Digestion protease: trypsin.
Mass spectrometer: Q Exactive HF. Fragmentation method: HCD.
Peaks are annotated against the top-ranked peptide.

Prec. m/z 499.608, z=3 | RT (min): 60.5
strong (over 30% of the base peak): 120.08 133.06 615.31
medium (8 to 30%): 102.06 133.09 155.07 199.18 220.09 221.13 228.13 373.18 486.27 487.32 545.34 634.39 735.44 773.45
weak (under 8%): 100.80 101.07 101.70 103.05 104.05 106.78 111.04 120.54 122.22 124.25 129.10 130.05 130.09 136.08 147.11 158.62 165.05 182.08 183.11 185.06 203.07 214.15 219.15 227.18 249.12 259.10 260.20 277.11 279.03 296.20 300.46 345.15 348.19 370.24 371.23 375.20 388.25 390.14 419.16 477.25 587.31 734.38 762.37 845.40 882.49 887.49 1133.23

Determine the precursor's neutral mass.
A neutral mass of 1495.802 Da follows from (m/z − 1.00728) × 3.

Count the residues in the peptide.
Number of residues: 12.

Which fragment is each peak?
y1 +K at 147.11, y2 +L at 260.20, y3 +Q at 388.25, y4 +V at 487.32, y5 +F at 634.39, y6 +T at 735.44, b3 +RTD at 373.18, b4 +L at 486.27, b5 +E at 615.31, b6 +F at 762.37, y1-H2O at 129.10, y1-NH3 at 130.09, y3-H2O at 370.24, y3-NH3 at 371.23, b7-H2O at 845.40, a5 at 587.31, a6 at 734.38, int(FT-CO) at 221.13, int(VQ) at 228.13, int(FT) at 249.12, int(TFV) at 348.19, int(FVQ) at 375.20, Imm-Q at 101.07, Imm-E at 102.06, Imm-F at 120.08

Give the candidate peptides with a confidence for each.
RTDLEFTFVQLK
Match probability: 0.99

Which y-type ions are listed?
y1, y2, y3, y4, y5 and y6.

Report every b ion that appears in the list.
b3, b4, b5 and b6.

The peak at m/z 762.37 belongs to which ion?
At m/z 762.37: b6, corresponding to the first 6 residues (RTDLEF), charge 1+.

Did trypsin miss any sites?
The enzyme failed to cut after R1, giving a count of 1.